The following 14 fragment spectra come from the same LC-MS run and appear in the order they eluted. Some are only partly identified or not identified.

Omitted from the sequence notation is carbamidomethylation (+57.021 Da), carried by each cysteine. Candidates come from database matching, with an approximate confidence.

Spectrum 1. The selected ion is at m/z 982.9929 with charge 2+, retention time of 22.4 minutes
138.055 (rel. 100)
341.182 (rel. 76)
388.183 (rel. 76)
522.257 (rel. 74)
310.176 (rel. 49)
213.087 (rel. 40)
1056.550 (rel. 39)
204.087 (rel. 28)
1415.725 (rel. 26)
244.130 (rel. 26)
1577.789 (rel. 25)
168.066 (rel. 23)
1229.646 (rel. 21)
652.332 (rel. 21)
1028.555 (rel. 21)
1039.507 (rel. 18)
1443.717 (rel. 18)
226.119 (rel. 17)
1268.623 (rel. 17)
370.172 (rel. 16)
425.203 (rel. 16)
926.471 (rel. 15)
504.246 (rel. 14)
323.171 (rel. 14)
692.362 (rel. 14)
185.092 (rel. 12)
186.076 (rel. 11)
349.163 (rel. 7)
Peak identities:
310.176  y2
425.203  y3
522.257  y4
692.362  y6
926.471  y8
1229.646  y10
1577.789  y13
388.183  b4
1039.507  b9
1443.717  b13
504.246  y4-H2O
370.172  b4-H2O
1415.725  a13
185.092  internal DP-CO
213.087  internal DP
244.130  internal KD
341.182  internal KDP
349.163  internal PNH
652.332  internal PNHFR
Proposed sequence: SGKDPNHFRPHGLPDKY (fairly confident)
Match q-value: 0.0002
Residues the ladder does not order: S1-D4, P5-H7, F8-R9, P10-H11, G12-L13, K16-Y17

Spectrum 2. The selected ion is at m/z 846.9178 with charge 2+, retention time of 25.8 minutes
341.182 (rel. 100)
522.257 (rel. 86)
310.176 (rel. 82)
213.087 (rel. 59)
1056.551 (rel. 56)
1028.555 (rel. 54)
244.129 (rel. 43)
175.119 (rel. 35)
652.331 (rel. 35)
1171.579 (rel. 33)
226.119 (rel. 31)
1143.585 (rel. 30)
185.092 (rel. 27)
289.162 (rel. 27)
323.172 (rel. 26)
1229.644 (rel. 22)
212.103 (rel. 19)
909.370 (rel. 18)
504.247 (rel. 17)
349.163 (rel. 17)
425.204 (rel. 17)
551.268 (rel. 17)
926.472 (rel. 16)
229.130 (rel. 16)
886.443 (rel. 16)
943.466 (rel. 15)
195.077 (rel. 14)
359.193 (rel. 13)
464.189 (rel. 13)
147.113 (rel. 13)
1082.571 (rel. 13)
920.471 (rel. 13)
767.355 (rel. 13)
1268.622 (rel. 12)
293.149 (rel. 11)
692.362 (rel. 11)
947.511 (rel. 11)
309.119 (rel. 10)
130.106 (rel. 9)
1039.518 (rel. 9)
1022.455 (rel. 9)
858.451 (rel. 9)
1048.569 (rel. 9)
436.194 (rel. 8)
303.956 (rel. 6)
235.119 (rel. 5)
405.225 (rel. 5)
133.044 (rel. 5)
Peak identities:
310.176  y2
425.204  y3
522.257  y4
692.362  y6
926.472  y8
1082.571  y9
1229.644  y10
213.087  b2
464.189  b4
767.355  b6
1171.579  b10
1268.622  b11
293.149  y2-NH3
504.247  y4-H2O
195.077  b2-H2O
309.119  b3-H2O
185.092  a2
436.194  a4
1143.585  a10
212.103  internal PN
235.119  internal PH
244.129  internal DK
341.182  internal PDK
349.163  internal PNH
405.225  internal PHGL
652.331  internal PNHFR
Proposed sequence: DPNHFRPHGLPDKY (confident)
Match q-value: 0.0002
Residues the ladder does not order: D1-P2, N3-H4, P7-H8, G9-L10, K13-Y14

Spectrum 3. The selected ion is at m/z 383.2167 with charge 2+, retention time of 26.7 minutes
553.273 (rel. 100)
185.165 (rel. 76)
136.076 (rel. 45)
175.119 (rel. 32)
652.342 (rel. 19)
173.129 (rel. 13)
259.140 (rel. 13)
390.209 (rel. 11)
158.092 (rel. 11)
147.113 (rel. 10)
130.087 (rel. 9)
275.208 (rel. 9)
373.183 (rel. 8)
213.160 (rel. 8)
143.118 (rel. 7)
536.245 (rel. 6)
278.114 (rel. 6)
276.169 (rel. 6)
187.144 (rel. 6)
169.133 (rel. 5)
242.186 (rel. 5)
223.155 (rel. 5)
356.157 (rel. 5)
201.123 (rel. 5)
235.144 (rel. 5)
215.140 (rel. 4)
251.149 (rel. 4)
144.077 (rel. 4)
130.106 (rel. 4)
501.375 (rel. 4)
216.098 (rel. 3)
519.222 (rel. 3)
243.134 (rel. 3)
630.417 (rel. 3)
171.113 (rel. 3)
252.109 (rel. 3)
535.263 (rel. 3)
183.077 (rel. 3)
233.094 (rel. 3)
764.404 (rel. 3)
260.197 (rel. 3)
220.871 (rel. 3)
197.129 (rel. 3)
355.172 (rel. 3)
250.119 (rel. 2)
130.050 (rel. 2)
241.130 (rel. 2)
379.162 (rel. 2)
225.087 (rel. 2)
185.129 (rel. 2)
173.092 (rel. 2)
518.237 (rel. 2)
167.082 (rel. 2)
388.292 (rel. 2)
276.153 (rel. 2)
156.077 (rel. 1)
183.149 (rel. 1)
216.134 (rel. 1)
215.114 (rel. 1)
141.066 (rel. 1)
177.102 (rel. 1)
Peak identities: none
Proposed sequence: not identified

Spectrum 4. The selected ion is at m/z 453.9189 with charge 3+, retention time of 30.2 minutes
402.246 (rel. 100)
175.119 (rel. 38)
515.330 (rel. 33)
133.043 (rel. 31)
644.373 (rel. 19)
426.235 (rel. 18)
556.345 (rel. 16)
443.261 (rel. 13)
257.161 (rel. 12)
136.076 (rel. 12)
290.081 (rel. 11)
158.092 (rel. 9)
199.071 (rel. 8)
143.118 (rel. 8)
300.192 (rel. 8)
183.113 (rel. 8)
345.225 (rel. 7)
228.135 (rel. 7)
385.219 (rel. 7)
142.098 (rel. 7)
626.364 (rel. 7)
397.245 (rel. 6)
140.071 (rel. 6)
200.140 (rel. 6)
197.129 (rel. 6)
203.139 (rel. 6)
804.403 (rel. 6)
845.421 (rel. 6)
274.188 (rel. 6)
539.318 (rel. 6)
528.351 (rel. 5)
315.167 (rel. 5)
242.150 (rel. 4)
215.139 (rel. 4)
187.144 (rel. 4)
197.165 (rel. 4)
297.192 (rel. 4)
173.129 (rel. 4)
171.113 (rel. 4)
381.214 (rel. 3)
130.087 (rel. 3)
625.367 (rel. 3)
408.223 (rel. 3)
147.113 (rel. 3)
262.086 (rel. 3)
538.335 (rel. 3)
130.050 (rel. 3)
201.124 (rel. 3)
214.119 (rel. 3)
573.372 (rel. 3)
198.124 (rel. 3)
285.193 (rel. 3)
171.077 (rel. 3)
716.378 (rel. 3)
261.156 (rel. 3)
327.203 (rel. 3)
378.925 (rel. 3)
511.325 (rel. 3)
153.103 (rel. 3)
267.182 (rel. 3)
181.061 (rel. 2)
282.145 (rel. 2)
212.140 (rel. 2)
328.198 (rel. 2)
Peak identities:
175.119  y1
274.188  y2
345.225  y3
402.246  y4
515.330  y5
644.373  y6
804.403  y7
443.261  b4
556.345  b5
716.378  b6
845.421  b7
158.092  y1-NH3
257.161  y2-NH3
328.198  y3-NH3
385.219  y4-NH3
626.364  y6-H2O
212.140  b2-H2O
426.235  b4-NH3
538.335  b5-H2O
539.318  b5-NH3
528.351  a5
143.118  internal IG-CO
171.113  internal IG
173.129  internal TV-CO
183.113  internal TV-H2O
200.140  internal NI-CO
201.124  internal TV
214.119  internal VN
228.135  internal NI
242.150  internal IGA
262.086  internal CE-CO
290.081  internal CE
315.167  internal TVN
327.203  internal VNI
133.043  Imm-C(cam)
Proposed sequence: KTVNICEIGAVR (confident)
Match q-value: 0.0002
Residues the ladder does not order: K1-N4

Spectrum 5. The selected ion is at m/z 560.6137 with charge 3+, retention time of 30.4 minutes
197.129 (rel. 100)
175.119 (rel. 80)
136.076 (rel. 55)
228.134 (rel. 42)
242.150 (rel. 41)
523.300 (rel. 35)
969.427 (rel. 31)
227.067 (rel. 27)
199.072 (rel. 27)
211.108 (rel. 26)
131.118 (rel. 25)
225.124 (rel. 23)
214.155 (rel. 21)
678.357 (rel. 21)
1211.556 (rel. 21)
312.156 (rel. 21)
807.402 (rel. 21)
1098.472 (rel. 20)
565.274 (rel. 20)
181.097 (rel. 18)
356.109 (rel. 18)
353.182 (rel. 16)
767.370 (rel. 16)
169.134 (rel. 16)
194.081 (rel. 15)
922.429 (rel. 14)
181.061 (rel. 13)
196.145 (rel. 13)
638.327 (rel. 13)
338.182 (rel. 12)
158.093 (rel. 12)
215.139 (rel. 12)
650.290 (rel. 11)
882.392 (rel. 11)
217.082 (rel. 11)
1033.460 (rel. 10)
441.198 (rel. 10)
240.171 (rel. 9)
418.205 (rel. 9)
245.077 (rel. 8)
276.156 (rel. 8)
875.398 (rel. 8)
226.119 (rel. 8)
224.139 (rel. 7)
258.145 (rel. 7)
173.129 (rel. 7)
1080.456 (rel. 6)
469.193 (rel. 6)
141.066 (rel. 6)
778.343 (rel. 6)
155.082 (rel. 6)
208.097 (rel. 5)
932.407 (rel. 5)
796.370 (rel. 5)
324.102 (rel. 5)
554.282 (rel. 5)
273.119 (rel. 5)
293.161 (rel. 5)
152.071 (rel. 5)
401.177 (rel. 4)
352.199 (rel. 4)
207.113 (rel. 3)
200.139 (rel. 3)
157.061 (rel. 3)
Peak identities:
175.119  y1
338.182  y2
523.300  y4
638.327  y5
767.370  y6
882.392  y7
969.427  y8
1098.472  y9
1211.556  y10
228.134  b2
158.093  y1-NH3
1080.456  y9-H2O
211.108  b2-NH3
200.139  a2
136.076  Imm-Y
Proposed sequence: VQLQLESDEDGKYR (confident)
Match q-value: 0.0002
Residues the ladder does not order: V1-Q2, L3-Q4, G11-K12

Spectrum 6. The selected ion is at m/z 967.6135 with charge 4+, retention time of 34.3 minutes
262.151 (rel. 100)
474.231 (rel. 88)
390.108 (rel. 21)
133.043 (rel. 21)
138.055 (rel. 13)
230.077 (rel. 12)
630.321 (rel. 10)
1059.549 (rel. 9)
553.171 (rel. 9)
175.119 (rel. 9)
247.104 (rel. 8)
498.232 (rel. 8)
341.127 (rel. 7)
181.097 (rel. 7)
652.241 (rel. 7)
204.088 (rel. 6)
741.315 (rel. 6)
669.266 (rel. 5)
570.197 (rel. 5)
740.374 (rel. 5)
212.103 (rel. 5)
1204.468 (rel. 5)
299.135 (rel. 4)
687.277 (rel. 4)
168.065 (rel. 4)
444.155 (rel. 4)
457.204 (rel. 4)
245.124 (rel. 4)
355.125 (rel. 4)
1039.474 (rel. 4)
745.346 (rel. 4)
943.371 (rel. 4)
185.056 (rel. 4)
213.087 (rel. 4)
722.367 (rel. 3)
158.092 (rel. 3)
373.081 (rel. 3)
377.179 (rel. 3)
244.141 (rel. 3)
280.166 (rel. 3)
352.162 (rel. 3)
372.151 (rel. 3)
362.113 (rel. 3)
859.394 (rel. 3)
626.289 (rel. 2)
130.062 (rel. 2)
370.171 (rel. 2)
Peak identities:
175.119  y1
262.151  y2
377.179  y3
474.231  y4
630.321  y6
745.346  y7
859.394  y8
1204.468  y11
230.077  b2
390.108  b3
687.277  b6
158.092  y1-NH3
244.141  y2-H2O
245.124  y2-NH3
457.204  y4-NH3
373.081  b3-NH3
570.197  b5-H2O
669.266  b6-H2O
362.113  a3
212.103  internal PN
213.087  internal PD
299.135  internal PNS
370.171  internal PNSA
372.151  internal QQD
498.232  internal PNSAQ
626.289  internal PNSAQQ
133.043  Imm-C(cam)
Proposed sequence: DNCPTVPNSAQQDSDSDGQGDACDEDDDNDGVPDSR (fairly confident)
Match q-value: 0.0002
Residues the ladder does not order: D1-N2, P4-V6, P7-E25, G31-V32

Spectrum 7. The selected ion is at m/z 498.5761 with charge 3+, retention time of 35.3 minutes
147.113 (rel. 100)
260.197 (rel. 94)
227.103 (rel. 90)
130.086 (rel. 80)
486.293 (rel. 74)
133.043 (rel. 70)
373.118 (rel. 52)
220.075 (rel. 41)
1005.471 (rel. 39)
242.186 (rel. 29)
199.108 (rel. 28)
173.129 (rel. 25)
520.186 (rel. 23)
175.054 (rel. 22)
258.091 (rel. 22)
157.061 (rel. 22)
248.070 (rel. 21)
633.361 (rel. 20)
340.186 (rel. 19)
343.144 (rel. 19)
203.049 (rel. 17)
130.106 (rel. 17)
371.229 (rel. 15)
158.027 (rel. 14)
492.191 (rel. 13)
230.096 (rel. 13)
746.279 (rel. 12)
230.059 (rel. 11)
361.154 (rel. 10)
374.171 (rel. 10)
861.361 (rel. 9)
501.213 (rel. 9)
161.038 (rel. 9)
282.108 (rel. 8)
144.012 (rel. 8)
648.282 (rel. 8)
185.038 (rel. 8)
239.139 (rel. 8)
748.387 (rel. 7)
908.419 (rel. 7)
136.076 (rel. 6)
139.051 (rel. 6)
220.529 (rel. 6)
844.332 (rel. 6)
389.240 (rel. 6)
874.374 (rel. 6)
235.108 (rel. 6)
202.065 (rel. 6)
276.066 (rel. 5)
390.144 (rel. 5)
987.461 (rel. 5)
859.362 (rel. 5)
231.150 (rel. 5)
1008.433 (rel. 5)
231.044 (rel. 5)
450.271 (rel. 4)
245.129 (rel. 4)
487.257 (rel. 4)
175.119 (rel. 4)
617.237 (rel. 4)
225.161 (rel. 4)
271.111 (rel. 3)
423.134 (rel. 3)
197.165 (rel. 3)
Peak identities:
147.113  y1
260.197  y2
389.240  y3
486.293  y4
633.361  y5
748.387  y6
908.419  y7
1005.471  y8
248.070  b2
361.154  b3
245.129  b4++
861.361  b7
1008.433  b8
130.086  y1-NH3
242.186  y2-H2O
371.229  y3-H2O
987.461  y8-H2O
230.059  b2-H2O
343.144  b3-H2O
844.332  b7-NH3
133.043  a1
220.075  a2
199.108  internal PE-CO
227.103  internal PE
230.096  internal PC-CO
258.091  internal PC
276.066  internal CD
340.186  internal PEI
373.118  internal PCD
374.171  internal FPE
423.134  internal CDF
487.257  internal FPEI
501.213  internal KPCD
520.186  internal PCDF
617.237  internal PCDFP
746.279  internal PCDFPE
Proposed sequence: CSLKPCDFPEIK (confident)
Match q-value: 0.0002
Residues the ladder does not order: C1-S2

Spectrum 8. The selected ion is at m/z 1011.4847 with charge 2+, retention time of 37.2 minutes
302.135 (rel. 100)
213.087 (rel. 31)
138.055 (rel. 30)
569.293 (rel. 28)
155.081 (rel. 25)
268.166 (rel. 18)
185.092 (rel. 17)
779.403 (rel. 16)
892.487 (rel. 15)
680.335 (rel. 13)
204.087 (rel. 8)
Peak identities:
302.135  y3
569.293  y6
680.335  b6
779.403  b7
892.487  b8
155.081  internal PG
185.092  internal PD-CO
213.087  internal PD
268.166  internal PGL
Proposed sequence: HKEDVAVICSGQEPGLPDA (fairly confident)
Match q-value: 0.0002
Residues the ladder does not order: H1-A6, C9-E13, P14-L16, P17-A19

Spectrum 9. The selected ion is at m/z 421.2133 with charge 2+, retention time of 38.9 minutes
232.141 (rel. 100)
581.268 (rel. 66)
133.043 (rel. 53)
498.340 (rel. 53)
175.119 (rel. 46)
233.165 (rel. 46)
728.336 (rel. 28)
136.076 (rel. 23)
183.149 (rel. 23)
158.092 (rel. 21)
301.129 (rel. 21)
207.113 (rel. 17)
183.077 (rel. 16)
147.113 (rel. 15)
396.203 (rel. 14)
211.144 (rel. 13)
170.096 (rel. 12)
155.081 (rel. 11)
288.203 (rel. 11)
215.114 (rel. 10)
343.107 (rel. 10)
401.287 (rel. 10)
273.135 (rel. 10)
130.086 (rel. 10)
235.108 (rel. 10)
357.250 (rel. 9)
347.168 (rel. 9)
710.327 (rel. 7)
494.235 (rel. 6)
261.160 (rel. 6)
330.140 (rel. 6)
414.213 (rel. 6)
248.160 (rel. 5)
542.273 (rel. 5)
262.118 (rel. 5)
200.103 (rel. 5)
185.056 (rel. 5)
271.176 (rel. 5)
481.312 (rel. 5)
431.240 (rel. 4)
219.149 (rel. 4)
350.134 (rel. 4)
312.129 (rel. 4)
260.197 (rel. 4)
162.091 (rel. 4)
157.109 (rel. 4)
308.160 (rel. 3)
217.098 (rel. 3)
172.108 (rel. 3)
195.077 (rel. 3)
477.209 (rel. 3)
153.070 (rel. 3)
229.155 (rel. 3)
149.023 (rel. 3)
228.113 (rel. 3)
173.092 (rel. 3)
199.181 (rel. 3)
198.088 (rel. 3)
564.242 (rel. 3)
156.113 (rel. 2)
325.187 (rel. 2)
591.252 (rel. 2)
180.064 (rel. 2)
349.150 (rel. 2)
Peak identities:
175.119  y1
232.141  y2
347.168  y3
494.235  y4
581.268  y5
728.336  y6
261.160  b2
157.109  y1-H2O
158.092  y1-NH3
215.114  y2-NH3
330.140  y3-NH3
477.209  y4-NH3
564.242  y5-NH3
710.327  y6-H2O
233.165  a2
207.113  internal FS-CO
217.098  internal FS-H2O
235.108  internal FS
350.134  internal SFD
Proposed sequence: IFSFDGR (confident)
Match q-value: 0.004
Residues the ladder does not order: none

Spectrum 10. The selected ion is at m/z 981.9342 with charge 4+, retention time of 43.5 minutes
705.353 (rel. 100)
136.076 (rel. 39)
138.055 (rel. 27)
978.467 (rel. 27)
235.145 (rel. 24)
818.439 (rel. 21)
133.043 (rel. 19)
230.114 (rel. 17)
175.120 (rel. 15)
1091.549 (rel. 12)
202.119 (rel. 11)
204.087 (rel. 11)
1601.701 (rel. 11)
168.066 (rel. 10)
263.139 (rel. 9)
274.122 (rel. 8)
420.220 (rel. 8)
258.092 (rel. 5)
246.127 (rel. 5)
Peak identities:
175.120  y1
420.220  y4
705.353  y7
818.439  y8
978.467  y9
1091.549  y10
263.139  b2
1601.701  b14
235.145  a2
246.127  internal LC-CO
258.092  internal PC
274.122  internal LC
133.043  Imm-C(cam)
136.076  Imm-Y
Proposed sequence: VYDESIQLDHEGTNPCSVNNGECSQLCLPTSGSTR (tentative)

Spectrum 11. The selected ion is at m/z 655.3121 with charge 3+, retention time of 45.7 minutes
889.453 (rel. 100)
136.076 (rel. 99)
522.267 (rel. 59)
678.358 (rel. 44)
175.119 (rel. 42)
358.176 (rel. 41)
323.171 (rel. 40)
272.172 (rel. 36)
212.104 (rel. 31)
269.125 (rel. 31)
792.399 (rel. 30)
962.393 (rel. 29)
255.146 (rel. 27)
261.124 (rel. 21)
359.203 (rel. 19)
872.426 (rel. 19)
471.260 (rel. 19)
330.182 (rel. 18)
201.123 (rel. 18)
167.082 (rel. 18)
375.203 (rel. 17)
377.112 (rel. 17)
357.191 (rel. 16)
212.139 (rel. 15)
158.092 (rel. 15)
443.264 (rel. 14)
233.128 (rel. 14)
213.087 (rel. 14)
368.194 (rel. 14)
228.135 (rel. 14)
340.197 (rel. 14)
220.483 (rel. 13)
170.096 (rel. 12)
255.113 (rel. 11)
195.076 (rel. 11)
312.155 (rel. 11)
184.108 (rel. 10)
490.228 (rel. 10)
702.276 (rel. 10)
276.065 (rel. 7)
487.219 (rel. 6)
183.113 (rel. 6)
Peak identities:
175.119  y1
272.172  y2
359.203  y3
522.267  y4
678.358  y6
792.399  y7
889.453  y8
702.276  b6
962.393  b8
158.092  y1-NH3
255.146  y2-NH3
872.426  y8-NH3
312.155  b3-H2O
201.123  a2
184.108  internal PN-CO
212.104  internal PN
213.087  internal DP
233.128  internal PY-CO
261.124  internal PY
269.125  internal PNG
276.065  internal CD
358.176  internal PPY
368.194  internal PNGV
377.112  internal TCD
471.260  internal PPYI
136.076  Imm-Y
Proposed sequence: EVTCDPPYIPNGVYSPR (confident)
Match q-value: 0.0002
Residues the ladder does not order: E1-P6, P7-Y8, G12-V13

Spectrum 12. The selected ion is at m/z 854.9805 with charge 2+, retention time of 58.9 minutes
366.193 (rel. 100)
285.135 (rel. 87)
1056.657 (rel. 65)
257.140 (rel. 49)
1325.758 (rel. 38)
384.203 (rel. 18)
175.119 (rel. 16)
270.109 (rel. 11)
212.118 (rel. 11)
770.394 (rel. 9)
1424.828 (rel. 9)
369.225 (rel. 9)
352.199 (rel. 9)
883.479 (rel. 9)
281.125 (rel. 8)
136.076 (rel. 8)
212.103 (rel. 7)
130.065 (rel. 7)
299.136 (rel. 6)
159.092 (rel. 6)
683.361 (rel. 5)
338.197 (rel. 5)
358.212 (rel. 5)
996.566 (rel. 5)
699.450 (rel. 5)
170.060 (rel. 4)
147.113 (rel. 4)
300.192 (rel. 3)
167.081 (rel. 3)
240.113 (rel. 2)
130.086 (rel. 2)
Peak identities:
175.119  y1
699.450  y6
1056.657  y9
1325.758  y12
1424.828  y13
285.135  b2
384.203  b3
366.193  b3-H2O
257.140  a2
270.109  internal PGD
358.212  internal PFL
Proposed sequence: HFVPGDPFLLQALVR (fairly confident)
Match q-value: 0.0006
Residues the ladder does not order: H1-F2, P4-D6, P7-L9, L10-V14

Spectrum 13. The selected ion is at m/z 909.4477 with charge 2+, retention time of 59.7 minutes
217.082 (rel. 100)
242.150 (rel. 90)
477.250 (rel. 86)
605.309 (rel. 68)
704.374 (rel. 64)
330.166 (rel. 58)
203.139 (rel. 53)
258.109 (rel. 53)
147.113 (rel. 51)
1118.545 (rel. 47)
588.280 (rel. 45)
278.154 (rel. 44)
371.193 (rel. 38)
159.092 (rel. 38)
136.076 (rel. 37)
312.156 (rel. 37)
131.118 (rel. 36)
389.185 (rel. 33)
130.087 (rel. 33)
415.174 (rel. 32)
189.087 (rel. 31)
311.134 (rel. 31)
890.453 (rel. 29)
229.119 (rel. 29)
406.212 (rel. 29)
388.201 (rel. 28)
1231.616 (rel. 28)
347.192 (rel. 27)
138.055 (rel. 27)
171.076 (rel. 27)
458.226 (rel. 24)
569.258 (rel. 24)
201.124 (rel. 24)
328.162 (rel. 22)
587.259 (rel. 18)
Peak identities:
147.113  y1
278.154  y2
406.212  y3
477.250  y4
605.309  y5
704.374  y6
890.453  y7
1118.545  y9
1231.616  y10
217.082  b2
330.166  b3
458.226  b4
130.087  y1-NH3
388.201  y3-H2O
389.185  y3-NH3
588.280  y5-NH3
312.156  b3-H2O
569.258  b5-H2O
189.087  a2
201.124  internal DL-CO
229.119  internal DL
242.150  internal LQ
258.109  internal QE
328.162  internal QAQ
371.193  internal LQE
415.174  internal NNW
159.092  Imm-W
Proposed sequence: TDLQEINNWVQAQMK (confident)
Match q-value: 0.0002
Residues the ladder does not order: T1-D2

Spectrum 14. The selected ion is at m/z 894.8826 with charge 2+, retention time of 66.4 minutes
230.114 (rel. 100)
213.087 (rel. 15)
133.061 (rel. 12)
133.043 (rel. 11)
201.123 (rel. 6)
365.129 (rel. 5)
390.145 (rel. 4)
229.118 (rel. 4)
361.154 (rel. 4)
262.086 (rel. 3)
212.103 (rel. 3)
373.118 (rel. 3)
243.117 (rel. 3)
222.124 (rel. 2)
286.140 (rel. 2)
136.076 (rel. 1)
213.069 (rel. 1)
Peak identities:
133.061  y1
230.114  y2
390.145  y3
229.118  b2
286.140  b3
212.103  y2-H2O
213.087  y2-NH3
373.118  y3-NH3
201.123  a2
262.086  internal NM(ox)
361.154  internal NM(ox)V
365.129  internal FGC
133.043  Imm-C(cam)
Proposed sequence: DLGSFSENM(ox)VVFGCPN (fairly confident)
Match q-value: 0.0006
Residues the ladder does not order: D1-L2, S4-G13

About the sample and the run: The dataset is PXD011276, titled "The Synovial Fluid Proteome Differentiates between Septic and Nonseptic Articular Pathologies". In terms of species, the sample is from Equus caballus. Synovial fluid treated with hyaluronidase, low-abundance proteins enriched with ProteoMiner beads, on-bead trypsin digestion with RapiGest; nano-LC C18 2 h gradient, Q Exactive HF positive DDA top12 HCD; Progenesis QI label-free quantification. Experimental condition: material: synovial fluid; health: healthy; collection: post mortem, abattoir; extract: ProteoMiner low-abundance protein enrichment, on-bead tryptic digest. For digestion, trypsin was used.